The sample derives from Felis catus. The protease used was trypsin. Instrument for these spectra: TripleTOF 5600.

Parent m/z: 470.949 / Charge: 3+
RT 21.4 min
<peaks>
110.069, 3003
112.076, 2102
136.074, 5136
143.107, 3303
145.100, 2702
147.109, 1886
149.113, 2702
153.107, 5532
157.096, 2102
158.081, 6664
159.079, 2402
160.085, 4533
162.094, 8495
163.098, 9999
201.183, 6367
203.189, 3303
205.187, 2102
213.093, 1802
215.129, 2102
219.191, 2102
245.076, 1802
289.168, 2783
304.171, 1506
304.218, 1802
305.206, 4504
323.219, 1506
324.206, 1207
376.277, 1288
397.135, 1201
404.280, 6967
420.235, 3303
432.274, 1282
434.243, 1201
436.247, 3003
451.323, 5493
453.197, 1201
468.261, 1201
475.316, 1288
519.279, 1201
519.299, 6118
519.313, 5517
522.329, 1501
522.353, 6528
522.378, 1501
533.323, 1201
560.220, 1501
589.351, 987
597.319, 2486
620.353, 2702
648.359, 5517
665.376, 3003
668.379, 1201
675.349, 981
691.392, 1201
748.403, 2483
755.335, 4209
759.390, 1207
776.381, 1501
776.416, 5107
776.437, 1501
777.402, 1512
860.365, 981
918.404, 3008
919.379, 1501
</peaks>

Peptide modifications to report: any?
Yes, namely an iTRAQ 8-plex tag on the N-terminus and an iTRAQ 8-plex tag on K7.

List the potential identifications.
{"(itraq8)-VDEQLAK(itraq8)": "99%"}

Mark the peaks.
451.32 -> y1, 522.35 -> y2, 404.28 -> b1, 519.31 -> b2, 648.36 -> b3, 776.42 -> b4, 759.39 -> b4-NH3, 620.35 -> a3

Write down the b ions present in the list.
b1, b2, b3 and b4.

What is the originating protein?
Annexin (ANXA3, A0ABI7Z9A7), residues 316 to 322.

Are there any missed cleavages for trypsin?
There are none.

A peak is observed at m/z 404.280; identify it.
For m/z 404.280, the assignment is b1: the first residue (V), charge 1+.